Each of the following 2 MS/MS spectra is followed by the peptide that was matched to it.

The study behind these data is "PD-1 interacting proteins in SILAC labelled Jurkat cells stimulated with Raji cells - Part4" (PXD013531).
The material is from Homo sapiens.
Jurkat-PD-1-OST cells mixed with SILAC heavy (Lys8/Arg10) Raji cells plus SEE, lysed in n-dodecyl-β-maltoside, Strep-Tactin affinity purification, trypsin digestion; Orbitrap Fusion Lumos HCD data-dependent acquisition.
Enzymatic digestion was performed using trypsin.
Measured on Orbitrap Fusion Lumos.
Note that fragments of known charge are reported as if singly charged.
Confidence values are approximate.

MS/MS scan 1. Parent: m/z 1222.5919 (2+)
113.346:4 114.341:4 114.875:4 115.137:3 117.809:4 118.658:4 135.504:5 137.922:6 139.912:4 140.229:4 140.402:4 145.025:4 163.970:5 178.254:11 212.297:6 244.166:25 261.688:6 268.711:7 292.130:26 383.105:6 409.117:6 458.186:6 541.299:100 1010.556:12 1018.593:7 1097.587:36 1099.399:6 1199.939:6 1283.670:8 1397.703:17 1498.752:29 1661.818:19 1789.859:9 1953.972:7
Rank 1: TVYQYQYTNWSVEQLPAEPK - 0.90
Precursor neutral mass: 2443.169 Da
Fragment annotation: 244.166 = y(2) +PK; 541.299 = y(5) +PAE; 1010.556 = y(9); 1097.587 = y(10) +S; 1283.670 = y(11) +W; 1397.703 = y(12) +N; 1498.752 = y(13) +T; 1661.818 = y(14) +Y; 1789.859 = y(15) +Q; 292.130 = int YQ

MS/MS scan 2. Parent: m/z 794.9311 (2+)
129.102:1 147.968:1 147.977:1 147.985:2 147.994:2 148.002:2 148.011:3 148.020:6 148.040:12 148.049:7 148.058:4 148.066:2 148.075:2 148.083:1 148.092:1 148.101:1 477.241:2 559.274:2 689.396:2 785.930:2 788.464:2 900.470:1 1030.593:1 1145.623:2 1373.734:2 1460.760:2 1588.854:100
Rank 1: KSDIDEIVLVGGSTR - 0.90
Precursor neutral mass: 1587.848 Da
Fragment annotation: 477.241 = y(5); 689.396 = y(7) +LV; 788.464 = y(8) +V; 1030.593 = y(10) +EI; 1145.623 = y(11) +D; 1373.734 = y(13) +DI; 1460.760 = y(14) +S; 559.274 = b(5); 900.470 = b(8) +EIV; 785.930 = precursor-H2O 2+; 1588.854 = precursor